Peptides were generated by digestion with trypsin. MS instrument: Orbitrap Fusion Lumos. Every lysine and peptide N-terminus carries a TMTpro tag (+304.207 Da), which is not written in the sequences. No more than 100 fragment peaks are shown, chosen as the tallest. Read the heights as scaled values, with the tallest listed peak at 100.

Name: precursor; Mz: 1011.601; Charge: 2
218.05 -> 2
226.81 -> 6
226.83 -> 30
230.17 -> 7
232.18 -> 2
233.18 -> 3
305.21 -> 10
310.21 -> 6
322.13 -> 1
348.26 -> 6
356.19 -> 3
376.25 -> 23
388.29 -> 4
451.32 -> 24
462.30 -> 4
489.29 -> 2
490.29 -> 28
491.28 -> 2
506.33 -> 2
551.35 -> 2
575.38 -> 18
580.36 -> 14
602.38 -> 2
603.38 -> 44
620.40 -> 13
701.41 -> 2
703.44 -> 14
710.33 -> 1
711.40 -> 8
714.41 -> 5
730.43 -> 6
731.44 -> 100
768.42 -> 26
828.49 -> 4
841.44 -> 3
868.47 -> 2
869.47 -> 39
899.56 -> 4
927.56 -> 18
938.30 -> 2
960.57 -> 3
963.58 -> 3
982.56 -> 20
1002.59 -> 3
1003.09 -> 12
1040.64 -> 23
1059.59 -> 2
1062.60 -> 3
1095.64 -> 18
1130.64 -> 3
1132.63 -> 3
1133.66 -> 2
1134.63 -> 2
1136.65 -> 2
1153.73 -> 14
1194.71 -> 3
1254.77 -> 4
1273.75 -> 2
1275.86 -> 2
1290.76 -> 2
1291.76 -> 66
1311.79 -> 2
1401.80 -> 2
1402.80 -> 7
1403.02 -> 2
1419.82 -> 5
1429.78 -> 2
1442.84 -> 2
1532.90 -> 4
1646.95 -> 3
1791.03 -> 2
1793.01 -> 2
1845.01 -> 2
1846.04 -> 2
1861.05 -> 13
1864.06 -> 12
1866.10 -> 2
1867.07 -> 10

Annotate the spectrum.
451.32 [y1 +K]; 580.36 [y2 +E]; 711.40 [y3 +M]; 768.42 [y4 +G]; 869.47 [y5 +T]; 982.56 [y6 +I]; 1095.64 [y7 +L]; 1194.71 [y8 +V]; 1291.76 [y9 +P]; 1419.82 [y10 +Q]; 1532.90 [y11 +L]; 1646.95 [y12 +N]; 376.25 [b1 +A]; 490.29 [b2 +N]; 603.38 [b3 +L]; 731.44 [b4 +Q]; 828.49 [b5 +P]; 927.56 [b6 +V]; 1040.64 [b7 +L]; 1153.73 [b8 +I]; 1254.77 [b9 +T]; 1311.79 [b10 +G]; 1442.84 [b11 +M]; 1273.75 [y9-18]; 1401.80 [y10-18]; 1402.80 [y10-17]; 701.41 [y10-18^2]; 714.41 [b4-17]; 348.26 [a1]; 462.30 [a2]; 575.38 [a3]; 703.44 [a4]; 899.56 [a6]; 1002.59 [prec-18^2]; 1003.09 [prec-17^2]; 310.21 [internal PVL]; 356.19 [internal NLQ]; 305.21 [whole tag]

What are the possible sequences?
ANLQPVLITGMEK (0.99)